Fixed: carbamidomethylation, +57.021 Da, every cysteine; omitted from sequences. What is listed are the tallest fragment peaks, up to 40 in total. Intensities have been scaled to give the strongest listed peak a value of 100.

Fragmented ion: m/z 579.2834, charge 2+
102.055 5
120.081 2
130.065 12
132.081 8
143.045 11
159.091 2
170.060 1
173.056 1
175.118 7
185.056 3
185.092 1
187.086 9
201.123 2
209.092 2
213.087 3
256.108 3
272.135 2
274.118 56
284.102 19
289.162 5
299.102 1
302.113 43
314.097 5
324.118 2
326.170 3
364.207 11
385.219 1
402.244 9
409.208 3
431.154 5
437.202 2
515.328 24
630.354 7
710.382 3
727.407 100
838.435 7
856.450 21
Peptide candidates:
1. DWEPDILNR	0.99
Modified residues: none
Formula: C51H76N14O17
Calculated monoisotopic mass: 1156.5513 Da
Mass error: +0.8 ppm
Intensity explained: 83%
Bonds covered: 7 of 8
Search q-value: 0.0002
Protein's organism: Marchantia polymorpha
Peak identities:
mz,ion
175.12,y1
289.16,y2
402.24,y3
515.33,y4
630.35,y5
727.41,y6
364.21,y6 2+
856.45,y7
302.11,b2
431.15,b3
272.14,y2-NH3
385.22,y3-NH3
710.38,y6-NH3
838.44,y7-H2O
284.10,b2-H2O
274.12,a2
185.09,int PD-CO
213.09,int PD
326.17,int PDI
102.06,E immonium
159.09,W immonium

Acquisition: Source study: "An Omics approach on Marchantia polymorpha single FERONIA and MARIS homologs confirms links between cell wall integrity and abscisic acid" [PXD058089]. The sample under study is from Marchantia polymorpha. Sample details: run type: fraction series; material: thallus with rhizoids; pooled conditions: Tak-1, Tak-2, Mpfer-1, Mpmri-1; extract: strong cation exchange fractionation; fraction: SCX fraction 6. The peptides come from proteins digested with trypsin. Mass spectrometer: Q Exactive Plus. Fragmentation method: HCD.